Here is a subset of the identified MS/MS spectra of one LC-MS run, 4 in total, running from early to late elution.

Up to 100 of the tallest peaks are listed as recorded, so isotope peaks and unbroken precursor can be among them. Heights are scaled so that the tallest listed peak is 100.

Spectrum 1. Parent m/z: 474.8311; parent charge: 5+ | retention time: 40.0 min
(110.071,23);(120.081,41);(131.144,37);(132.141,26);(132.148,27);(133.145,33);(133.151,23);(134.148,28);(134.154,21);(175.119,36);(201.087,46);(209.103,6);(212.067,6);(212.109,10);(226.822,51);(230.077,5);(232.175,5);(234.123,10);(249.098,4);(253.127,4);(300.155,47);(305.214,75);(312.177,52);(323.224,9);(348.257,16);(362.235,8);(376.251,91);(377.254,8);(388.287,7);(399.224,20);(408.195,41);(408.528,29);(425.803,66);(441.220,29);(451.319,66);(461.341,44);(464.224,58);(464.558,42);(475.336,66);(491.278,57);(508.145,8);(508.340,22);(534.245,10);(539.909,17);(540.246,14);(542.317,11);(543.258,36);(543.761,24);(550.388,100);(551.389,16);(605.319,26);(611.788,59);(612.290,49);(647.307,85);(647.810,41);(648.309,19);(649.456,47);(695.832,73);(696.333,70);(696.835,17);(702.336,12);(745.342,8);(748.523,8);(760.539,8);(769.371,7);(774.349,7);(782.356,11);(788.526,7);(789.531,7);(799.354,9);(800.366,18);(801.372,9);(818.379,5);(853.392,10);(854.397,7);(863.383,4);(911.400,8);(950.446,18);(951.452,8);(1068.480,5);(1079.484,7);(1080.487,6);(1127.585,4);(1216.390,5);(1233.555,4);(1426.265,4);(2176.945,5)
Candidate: [TMTpro]-ADNNNFPAHERPFDEHR
ID confidence: very strong, 99%
Error: -1.3 ppm
Bond coverage: 12 of 16
Assigned peaks: b1+ = 376.251, y10++ = 647.307, intact tag = 305.214, y11++ = 695.832, y11++ isotope = 696.333, y9++ = 611.788, y11+++ = 464.224, b2+ = 491.278, y2+ = 312.177, y9++ isotope = 612.290, y11+++ isotope = 464.558, imm. F = 120.081, y10++ isotope = 647.810, y9+++ = 408.195, reporter = 131.144, y1+ = 175.119, y8++ = 543.258, reporter = 133.145, y3+ = 441.220, y9+++ isotope = 408.528, reporter = 134.148, reporter = 132.148, b3+ = 605.319, reporter = 132.141, y8++ isotope = 543.761, reporter = 133.151, imm. H = 110.071, reporter = 134.154, y10++ 2nd isotope = 648.309, y6+ = 800.366, y11++ 2nd isotope = 696.835, a1+ = 348.257, b4-NH3+ = 702.336, y6-H2O+ = 782.356, y3-H2O++ = 212.109, y6+ isotope = 801.372, b1+ isotope = 377.254, y12++ = 769.371, int(AH) = 209.103, y8-NH3+ = 1068.480, int(DN) = 230.077

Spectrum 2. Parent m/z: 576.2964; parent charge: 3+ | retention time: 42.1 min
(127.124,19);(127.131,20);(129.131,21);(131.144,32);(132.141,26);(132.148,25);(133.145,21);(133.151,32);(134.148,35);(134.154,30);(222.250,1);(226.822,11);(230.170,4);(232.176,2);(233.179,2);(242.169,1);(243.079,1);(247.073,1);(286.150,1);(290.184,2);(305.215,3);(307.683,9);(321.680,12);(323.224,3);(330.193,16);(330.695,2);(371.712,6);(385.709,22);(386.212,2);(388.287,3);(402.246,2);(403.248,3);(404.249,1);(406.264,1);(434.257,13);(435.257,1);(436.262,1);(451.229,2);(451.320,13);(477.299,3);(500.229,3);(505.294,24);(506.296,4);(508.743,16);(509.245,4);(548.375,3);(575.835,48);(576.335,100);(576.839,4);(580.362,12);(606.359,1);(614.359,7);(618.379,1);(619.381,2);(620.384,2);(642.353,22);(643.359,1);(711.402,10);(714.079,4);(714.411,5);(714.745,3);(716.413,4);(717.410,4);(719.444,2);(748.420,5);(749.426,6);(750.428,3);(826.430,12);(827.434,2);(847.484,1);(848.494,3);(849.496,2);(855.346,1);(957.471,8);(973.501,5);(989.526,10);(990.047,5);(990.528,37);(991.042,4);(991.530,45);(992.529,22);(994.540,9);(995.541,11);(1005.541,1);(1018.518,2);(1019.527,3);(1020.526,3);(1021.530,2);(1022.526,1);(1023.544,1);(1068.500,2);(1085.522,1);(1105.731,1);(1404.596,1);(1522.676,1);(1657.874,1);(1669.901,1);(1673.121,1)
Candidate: [TMTpro]-EAHQMDMEK[TMTpro]
ID confidence: very strong, 99%
Error: -0.1 ppm
Bond coverage: 8 of 8
Assigned peaks: reporter = 134.148, reporter = 133.151, reporter = 131.144, reporter = 134.154, reporter = 132.141, reporter = 132.148, b2+ = 505.294, b3+ = 642.353, b4++ = 385.709, reporter = 129.131, reporter = 133.145, reporter = 127.131, reporter = 127.124, b6++ = 508.743, y1+ = 451.320, b1+ = 434.257, y2+ = 580.362, y4+ = 826.430, b3++ = 321.680, y3+ = 711.402, y5+ = 957.471, a3+ = 614.359, b2+ isotope = 506.296, b6++ isotope = 509.245, intact tag = 305.215, b6-NH3++ = 500.229, a2+ = 477.299, b4++ isotope = 386.212, b5++ = 451.229, y4+ isotope = 827.434, y6-NH3+ = 1068.500, b3+ isotope = 643.359, y6+ = 1085.522, a1+ = 406.264, int(MD) = 247.073, b1+ isotope = 435.257

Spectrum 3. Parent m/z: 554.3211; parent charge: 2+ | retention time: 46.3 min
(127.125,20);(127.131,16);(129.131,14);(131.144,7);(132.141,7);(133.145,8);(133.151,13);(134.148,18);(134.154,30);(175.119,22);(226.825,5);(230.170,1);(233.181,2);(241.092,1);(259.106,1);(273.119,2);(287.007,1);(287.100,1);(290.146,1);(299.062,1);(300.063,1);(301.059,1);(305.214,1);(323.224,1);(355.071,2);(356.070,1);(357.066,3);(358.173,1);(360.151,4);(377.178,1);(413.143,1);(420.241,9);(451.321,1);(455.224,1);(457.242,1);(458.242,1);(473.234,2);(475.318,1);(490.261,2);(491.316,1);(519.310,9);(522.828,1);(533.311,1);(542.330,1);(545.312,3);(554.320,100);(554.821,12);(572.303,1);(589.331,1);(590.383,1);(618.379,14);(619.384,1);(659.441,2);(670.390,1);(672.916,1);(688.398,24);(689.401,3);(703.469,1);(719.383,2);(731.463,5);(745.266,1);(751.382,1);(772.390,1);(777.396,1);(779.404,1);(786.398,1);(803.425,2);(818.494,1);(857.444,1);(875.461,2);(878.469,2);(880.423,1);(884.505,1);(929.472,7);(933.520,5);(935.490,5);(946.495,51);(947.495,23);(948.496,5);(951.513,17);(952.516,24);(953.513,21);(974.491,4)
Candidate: [TMTpro]-DVVLSDR
ID confidence: strong, 85%
Runners-up: [TMTpro]-DVVISDR - very weak, 10%
Error: +1.8 ppm
Bond coverage: 6 of 6
Assigned peaks (best match): p++ = 554.320, reporter = 134.154, y6+ = 688.398, y1+ = 175.119, reporter = 127.125, reporter = 134.148, reporter = 127.131, reporter = 129.131, b3+ = 618.379, reporter = 133.151, p++ isotope = 554.821, b1+ = 420.241, b2+ = 519.310, reporter = 133.145, reporter = 131.144, reporter = 132.141, b4+ = 731.463, b6+ = 933.520, y3-NH3+ = 360.151, y6+ isotope = 689.401, p-H2O++ = 545.312, y2-NH3+ = 273.119, y4+ = 490.261, y4-NH3+ = 473.234, y3+ = 377.178, intact tag = 305.214, y2+ = 290.146, y5+ = 589.331, a3+ = 590.383, b5+ = 818.494, y6-H2O+ = 670.390, y5-NH3+ = 572.303, a2+ = 491.316, a4+ = 703.469, b3+ isotope = 619.384

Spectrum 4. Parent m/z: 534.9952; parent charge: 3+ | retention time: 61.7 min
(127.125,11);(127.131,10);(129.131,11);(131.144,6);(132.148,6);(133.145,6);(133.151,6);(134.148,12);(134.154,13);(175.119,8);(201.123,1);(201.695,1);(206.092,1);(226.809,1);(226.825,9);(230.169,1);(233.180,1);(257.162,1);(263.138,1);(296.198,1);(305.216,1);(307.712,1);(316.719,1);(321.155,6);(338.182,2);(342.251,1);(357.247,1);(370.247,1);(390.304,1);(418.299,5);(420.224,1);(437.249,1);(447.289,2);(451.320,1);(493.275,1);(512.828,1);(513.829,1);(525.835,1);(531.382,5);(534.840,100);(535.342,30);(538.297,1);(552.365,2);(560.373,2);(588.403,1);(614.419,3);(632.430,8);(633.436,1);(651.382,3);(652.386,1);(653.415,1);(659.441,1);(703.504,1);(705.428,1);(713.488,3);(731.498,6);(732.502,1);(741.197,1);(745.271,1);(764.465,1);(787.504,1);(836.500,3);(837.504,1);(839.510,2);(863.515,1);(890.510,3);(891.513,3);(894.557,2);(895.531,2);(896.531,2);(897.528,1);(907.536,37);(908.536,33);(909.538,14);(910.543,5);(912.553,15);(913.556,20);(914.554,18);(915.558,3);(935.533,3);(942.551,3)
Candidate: [TMTpro]-AALVQYTTK[TMTpro]
ID confidence: strong, 90%
Error: -0.0 ppm
Bond coverage: 7 of 8
Assigned peaks: reporter = 134.154, reporter = 134.148, reporter = 127.125, reporter = 129.131, reporter = 127.131, reporter = 131.144, reporter = 132.148, reporter = 133.145, reporter = 133.151, b3+ = 560.373, y2+ = 552.365, b2+ = 447.289, intact tag = 305.216, b4+ = 659.441, y1+ = 451.320, y3+ = 653.415, b5+ = 787.504

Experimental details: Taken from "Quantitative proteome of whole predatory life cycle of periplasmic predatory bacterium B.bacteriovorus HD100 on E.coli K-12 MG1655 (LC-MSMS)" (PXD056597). Taxonomy: Bdellovibrio bacteriovorus HD100. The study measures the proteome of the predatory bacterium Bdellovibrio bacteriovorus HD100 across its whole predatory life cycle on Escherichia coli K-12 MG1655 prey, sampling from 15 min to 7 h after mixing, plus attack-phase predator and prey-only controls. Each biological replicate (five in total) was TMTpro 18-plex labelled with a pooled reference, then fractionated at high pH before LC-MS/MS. The sample: strain: HD100 and K-12 MG1655; material: cell pellet; genotype: wild type; medium: Ca/HEPES buffer. Digestion was done with trypsin. The experiment used Orbitrap Fusion Lumos as its mass spectrometer.